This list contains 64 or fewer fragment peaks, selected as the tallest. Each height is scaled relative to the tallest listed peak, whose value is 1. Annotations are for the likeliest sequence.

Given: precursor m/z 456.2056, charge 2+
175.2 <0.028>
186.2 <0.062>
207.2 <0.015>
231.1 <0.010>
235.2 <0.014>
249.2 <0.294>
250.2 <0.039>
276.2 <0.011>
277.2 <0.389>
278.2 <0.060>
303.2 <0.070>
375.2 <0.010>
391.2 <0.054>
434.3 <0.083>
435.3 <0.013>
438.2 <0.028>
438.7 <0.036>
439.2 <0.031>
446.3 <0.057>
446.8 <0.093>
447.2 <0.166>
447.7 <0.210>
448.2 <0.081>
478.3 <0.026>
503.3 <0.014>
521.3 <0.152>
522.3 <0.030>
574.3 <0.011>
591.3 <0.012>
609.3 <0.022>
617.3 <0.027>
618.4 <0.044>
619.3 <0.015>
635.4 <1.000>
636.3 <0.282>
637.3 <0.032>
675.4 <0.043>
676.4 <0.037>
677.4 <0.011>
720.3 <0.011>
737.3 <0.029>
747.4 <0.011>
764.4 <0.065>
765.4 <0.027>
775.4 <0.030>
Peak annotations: y1+ at 175.2, y2+ at 303.2, y3+ at 434.3, y4+ at 521.3, y5+ at 635.4, y6+ at 764.4, b2+ at 277.2, b3+ at 391.2, b4+ at 478.3, b5+ at 609.3, b6+ at 737.3, y5-H2O+ at 617.3, y5-NH3+ at 618.4, b5-H2O+ at 591.3, a2+ at 249.2, precursor-H2O++ at 447.2, y3+ iso1 at 435.3, y4+ iso1 at 522.3, y5-NH3+ iso1 at 619.3, y5+ iso1 at 636.3, y6+ iso1 at 765.4
Candidate sequences:
#1 FENSMQR	99%
Modified residues: none
Calculated monoisotopic mass: 910.3967 Da
Mass error: -0.1 ppm
Intensity explained: 75%
Source protein: Glutamine synthetase (Blon_1893, B7GTQ8)
Protein positions: 145-151

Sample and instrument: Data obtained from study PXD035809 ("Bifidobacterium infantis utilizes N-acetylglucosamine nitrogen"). Species listed for the study: Bifidobacterium longum subsp. infantis and Bifidobacterium longum subsp. infantis ATCC 15697 = JCM 1222 = DSM 20088. Sample conditions: strain: ATCC 15697 (UMA 272); material: cells; medium: modified MRS with L-cysteine 0.03% only; time: mid-exponential phase. Proteolysis was carried out with trypsin. For these measurements the instrument was Orbitrap Fusion. MS2 resolution: low (0.5 m/z tolerance).